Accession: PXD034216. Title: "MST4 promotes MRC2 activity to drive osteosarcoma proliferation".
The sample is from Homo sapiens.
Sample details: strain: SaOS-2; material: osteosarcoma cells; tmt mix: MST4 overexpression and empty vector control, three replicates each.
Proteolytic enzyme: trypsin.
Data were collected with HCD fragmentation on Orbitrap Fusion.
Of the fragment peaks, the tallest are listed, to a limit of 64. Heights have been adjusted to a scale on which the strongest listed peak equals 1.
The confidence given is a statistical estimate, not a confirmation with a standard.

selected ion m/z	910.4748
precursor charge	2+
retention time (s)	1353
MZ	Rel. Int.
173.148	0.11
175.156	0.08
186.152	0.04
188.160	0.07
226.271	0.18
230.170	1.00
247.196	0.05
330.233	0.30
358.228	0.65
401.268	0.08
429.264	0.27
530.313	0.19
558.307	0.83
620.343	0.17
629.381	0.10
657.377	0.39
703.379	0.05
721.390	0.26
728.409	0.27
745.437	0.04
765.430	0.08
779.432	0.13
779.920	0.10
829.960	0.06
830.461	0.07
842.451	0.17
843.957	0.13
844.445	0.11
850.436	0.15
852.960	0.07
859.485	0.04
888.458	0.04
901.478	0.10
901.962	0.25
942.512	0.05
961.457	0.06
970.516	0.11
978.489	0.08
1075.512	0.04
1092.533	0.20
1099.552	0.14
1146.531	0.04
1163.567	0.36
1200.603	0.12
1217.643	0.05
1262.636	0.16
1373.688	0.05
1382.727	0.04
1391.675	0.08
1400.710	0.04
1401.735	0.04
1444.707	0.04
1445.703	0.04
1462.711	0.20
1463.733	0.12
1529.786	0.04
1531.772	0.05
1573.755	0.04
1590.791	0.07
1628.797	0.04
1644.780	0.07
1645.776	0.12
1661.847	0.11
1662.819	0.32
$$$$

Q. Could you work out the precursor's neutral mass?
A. 1818.935 Da; that is (m/z − 1.00728) times 2.

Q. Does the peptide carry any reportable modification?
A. Yes, specifically a TMT 6/10/11-plex tag on the N-terminus and a TMT 6/10/11-plex tag on K10.

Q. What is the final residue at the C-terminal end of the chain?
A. The residue is aspartate (D).

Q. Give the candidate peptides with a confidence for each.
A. (+229.16)-QAEVANQETK(+229.16)ED
Est. probability: 0.99

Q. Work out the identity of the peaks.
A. {"230.170": "intact tag", "558.307": "b3", "358.228": "b1", "657.377": "b4", "1163.567": "y8", "330.233": "a1", "728.409": "b5", "429.264": "b2", "721.390": "y4", "901.962": "precursor-17(2+)", "1092.533": "y7", "1462.711": "y11", "530.313": "a3", "620.343": "y3", "842.451": "b6", "1262.636": "y9", "850.436": "y5", "1099.552": "b8", "843.957": "b11(2+)", "779.432": "b10(2+)", "1200.603": "b9", "970.516": "b7", "901.478": "precursor-18(2+)", "629.381": "a4", "978.489": "y6", "401.268": "a2", "1391.675": "y10", "961.457": "y6-17", "703.379": "y4-18", "942.512": "a7", "1445.703": "y11-17", "1075.512": "y7-17", "1146.531": "y8-17", "1444.707": "y11-18"}

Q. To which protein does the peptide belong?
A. Non-histone chromosomal protein HMG-14 (HMGN1, P05114), residues 62 to 73.

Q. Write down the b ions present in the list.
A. b1, b2, b3, b4, b5, b6, b7, b8, b9, b10 and b11.